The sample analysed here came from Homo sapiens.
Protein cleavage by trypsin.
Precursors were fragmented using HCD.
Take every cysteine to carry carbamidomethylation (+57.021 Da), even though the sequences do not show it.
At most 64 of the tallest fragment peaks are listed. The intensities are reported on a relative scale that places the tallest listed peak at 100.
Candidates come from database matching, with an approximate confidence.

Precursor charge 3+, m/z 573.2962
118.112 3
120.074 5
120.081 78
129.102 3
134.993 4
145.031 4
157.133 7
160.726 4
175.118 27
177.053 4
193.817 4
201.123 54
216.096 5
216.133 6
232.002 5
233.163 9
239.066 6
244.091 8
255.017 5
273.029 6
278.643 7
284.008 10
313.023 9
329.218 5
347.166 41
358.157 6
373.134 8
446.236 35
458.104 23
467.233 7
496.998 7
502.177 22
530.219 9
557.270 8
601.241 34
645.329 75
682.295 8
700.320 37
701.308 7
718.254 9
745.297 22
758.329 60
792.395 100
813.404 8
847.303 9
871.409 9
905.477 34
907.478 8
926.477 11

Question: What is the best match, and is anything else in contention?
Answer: NEEEVVILFAQVGDR (prob. 0.99)

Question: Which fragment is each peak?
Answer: 175.118: y1, 347.166: y3, 446.236: y4, 645.329: y6, 792.395: y7, 905.477: y8, 244.091: b2, 373.134: b3, 502.177: b4, 601.241: b5, 700.320: b6, 813.404: b7, 926.477: b8, 557.270: y5-NH3, 278.643: y5-H2O++, 682.295: b6-H2O, 216.096: a2, 358.157: internal-EEV, 120.081: immonium F